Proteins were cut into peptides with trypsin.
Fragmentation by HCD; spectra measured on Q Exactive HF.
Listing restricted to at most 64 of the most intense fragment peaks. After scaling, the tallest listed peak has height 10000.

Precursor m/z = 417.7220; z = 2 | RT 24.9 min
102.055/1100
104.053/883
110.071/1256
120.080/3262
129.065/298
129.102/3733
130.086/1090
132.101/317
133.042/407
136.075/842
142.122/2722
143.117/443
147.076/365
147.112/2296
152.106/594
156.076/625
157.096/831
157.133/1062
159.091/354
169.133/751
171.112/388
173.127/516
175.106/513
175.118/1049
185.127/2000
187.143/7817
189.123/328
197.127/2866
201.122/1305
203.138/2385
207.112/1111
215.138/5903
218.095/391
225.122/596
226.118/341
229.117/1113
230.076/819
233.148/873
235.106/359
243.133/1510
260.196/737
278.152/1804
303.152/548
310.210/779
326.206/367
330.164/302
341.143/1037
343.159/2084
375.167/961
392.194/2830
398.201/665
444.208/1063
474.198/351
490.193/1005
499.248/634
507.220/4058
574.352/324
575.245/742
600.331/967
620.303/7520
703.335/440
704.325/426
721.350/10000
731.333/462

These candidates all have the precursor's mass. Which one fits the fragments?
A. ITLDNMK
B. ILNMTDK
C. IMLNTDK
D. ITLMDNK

Option A, ITLDNMK. Matched fragment ions of the b and y series: 7 for A, 2 for B, 2 for C and 5 for D.

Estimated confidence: near certain
What each peak is: 721.350 [y6] | 187.143 [a2] | 620.303 [y5] | 215.138 [b2] | 507.220 [y4] | 129.102 [y1-H2O] | 197.127 [b2-H2O] | 392.194 [y3] | 147.112 [y1] | 343.159 [int(LDN)] | 278.152 [y2] | 201.122 [int(LD-CO)] | 229.117 [int(LD)] | 130.086 [y1-NH3] | 444.208 [int(TLDN)] | 490.193 [y4-NH3] | 375.167 [y3-NH3] | 104.053 [imm. M] | 230.076 [int(DN)] | 310.210 [b3-H2O] | 703.335 [y6-H2O] | 704.325 [y6-NH3] | 474.198 [int(LDNM)] | 330.164 [int(TLD)]